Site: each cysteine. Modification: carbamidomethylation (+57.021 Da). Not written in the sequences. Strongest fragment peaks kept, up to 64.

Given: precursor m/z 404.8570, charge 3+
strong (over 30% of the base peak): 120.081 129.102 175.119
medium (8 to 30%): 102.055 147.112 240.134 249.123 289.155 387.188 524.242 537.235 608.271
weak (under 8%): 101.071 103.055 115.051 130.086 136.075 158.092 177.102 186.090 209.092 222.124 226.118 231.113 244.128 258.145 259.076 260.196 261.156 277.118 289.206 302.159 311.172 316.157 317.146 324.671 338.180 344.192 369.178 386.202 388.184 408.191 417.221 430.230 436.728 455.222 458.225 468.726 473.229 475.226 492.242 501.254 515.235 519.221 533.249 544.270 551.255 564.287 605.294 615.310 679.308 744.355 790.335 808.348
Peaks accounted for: {"imm. E": 102.055, "imm. F": 120.081, "y1-H2O": 129.102, "y1-NH3": 130.086, "y1": 147.112, "EK-H2O internal": 240.134, "y2-NH3": 244.128, "a2": 249.123, "EK internal": 258.145, "y2": 261.156, "b2": 277.118, "y3-CH4SO": 344.192, "EKE-H2O internal": 369.178, "EKE internal": 387.188, "b3-NH3": 388.184, "y3": 408.191, "y8-CH4SO^2": 436.728, "EKEA internal": 458.225, "y8^2": 468.726, "y4-H2O": 519.221, "y9-H2O^2": 524.242, "y9^2": 533.249, "y4": 537.235, "y5-CH4SO": 544.270, "b5": 605.294, "y5": 608.271, "y6-CH4SO": 615.310, "y6": 679.308, "y7-CH4SO": 744.355, "y7-H2O": 790.335, "y7": 808.348}
Putative peptide: FEKEAAEM[Oxidation]NK
Estimated confidence: secure
PTMs: oxidation on M8
Theoretical neutral mass: 1211.5492 Da
Error: -0.1 ppm
Matched intensity: 69%
Cleavages seen: 9 of 9
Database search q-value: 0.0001
Order not shown by the fragments: none

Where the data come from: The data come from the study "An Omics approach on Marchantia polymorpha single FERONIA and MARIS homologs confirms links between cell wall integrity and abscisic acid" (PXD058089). Source organism: Marchantia polymorpha. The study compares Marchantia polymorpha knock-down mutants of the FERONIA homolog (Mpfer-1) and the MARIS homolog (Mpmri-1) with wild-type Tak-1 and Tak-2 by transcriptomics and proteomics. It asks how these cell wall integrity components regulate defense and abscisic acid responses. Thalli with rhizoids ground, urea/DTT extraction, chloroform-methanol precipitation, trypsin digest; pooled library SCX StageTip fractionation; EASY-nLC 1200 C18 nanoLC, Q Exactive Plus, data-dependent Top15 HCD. Recorded for this sample: run type: fraction series; material: thallus with rhizoids; pooled conditions: Tak-1, Tak-2, Mpfer-1, Mpmri-1; extract: strong cation exchange fractionation; fraction: SCX fraction 7. The peptides result from digestion with trypsin. Instrument = Q Exactive Plus; fragmentation = HCD.